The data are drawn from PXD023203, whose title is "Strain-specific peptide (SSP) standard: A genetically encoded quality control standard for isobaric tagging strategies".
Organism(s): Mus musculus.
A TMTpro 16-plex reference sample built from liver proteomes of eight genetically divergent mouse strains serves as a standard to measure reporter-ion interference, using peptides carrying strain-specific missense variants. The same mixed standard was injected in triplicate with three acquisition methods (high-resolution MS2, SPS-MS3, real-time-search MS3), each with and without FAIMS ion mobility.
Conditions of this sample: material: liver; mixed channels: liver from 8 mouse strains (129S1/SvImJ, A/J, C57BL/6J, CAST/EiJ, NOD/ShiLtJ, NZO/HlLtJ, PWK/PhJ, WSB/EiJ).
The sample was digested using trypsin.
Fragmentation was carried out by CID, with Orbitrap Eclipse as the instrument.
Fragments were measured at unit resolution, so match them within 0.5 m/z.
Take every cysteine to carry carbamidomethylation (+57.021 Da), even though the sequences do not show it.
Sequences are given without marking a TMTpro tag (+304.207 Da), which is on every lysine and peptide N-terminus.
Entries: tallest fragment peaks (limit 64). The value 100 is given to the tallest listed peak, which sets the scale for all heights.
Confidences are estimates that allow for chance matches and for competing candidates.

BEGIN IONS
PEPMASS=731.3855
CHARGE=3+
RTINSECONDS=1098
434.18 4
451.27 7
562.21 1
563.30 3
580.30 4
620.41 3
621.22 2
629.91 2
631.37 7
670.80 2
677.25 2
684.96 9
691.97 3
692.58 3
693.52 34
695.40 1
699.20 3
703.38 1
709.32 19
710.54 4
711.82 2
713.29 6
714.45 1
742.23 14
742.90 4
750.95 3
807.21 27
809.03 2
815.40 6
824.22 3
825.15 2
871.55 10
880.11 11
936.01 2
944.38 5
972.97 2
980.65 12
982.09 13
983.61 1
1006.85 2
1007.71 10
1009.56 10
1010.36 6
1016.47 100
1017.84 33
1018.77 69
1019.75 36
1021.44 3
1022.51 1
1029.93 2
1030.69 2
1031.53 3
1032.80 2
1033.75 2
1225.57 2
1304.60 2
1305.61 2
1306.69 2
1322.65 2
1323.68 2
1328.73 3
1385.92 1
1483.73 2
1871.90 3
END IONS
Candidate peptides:
* EEEDKEDEEK | very strong
PTMs: only the fixed ones | Formula: C74[13C]21H153N15[15N]6O36 | Explained intensity: 25% | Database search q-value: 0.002 | Source protein: Heat shock protein HSP 90-beta (Hsp90ab1, P11499) | Protein positions: 238-247 | Species: Mus musculus
Peak labels: y1 = 451.27; y2 = 580.30; b5²⁺ = 620.41; b6²⁺ = 684.96; y6²⁺ = 693.52; y3 = 709.32; y7²⁺ = 750.95; b4 or b8²⁺ = 807.21; y8²⁺ = 815.40; y4 = 824.22; b9²⁺ = 871.55; y9²⁺ = 880.11